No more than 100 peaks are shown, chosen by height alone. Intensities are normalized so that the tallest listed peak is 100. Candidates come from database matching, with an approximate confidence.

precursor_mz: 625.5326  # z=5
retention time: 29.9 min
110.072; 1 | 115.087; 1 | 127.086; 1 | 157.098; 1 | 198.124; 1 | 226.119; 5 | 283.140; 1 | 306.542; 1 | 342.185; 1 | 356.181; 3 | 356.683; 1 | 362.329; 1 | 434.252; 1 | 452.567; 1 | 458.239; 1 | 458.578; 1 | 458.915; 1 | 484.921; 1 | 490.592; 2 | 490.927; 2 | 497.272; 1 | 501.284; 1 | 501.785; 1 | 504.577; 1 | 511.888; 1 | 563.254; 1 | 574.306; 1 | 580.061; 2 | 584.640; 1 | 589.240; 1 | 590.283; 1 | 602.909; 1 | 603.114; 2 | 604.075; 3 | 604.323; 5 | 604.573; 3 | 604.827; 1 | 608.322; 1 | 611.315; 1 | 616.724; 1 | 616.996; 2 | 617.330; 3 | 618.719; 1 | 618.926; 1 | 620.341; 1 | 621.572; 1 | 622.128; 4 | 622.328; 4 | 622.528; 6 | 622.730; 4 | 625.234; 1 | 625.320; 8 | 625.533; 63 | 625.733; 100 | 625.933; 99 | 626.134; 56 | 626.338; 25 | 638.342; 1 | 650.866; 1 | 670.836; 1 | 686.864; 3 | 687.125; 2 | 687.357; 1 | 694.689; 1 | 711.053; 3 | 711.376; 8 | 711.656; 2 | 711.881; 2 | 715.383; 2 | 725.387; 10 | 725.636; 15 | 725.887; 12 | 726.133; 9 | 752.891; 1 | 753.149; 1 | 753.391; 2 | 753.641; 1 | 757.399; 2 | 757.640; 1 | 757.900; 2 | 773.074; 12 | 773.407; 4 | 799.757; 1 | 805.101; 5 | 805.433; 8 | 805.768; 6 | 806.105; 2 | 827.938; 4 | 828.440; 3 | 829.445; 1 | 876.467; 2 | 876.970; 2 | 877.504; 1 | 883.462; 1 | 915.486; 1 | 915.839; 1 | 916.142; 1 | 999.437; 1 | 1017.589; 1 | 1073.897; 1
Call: PQGPPPHPGKPQGPPPQEGNKPQRPPPPGR
Estimated probability: 90%
Other contenders: n/a
PTMs: none; Calculated monoisotopic mass: 3122.6275 Da; Precursor mass error: -0.3 ppm; Protein: Basic salivary proline-rich protein 3 (PRB3, Q04118); Location: 278-307; Observed mass: 3122.627 Da; Order not fixed by the main ion series: P1-Q2, P8-K10, P11-G13, P16-Q17, G19-K21, P22-R24, P25-R30
Matched peaks: y6 at 620.341 | y9++ at 501.284 | y12++ at 650.866 | y12+++ at 434.252 | y13++ at 715.383 | y15++ at 827.938 | y16++ at 876.467 | y16+++ at 584.640 | y17+++ at 616.996 | y20+++ at 711.053 | y23+++ at 805.101 | y26+++ at 915.486 | b2 at 226.119 | b3 at 283.140 | b6 at 574.306 | b7++ at 356.181 | b10++ at 497.272 | b13++ at 638.342 | b14++ at 686.864 | b14+++ at 458.239 | b15+++ at 490.592 | a2 at 198.124 | prec-NH3^5 at 622.128 | prec^5 at 625.533 | imm H at 110.072 | b7++ isotope at 356.683 | b15+++ isotope at 490.927 | y9++ isotope at 501.785 | y17+++ isotope at 617.330 | prec-NH3^5 isotope at 622.328 | prec-NH3^5 2nd isotope at 622.528 | prec-NH3^5 3rd isotope at 622.730 | prec^5 isotope at 625.733 | prec^5 2nd isotope at 625.933 | prec^5 3rd isotope at 626.134 | y23+++ isotope at 805.433 | y23+++ 2nd isotope at 805.768 | y23+++ 3rd isotope at 806.105 | y15++ isotope at 828.440 | y16++ isotope at 876.970

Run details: The sample was obtained from Homo sapiens. Digestion of the proteins employed trypsin. Note that fragmentation was by HCD.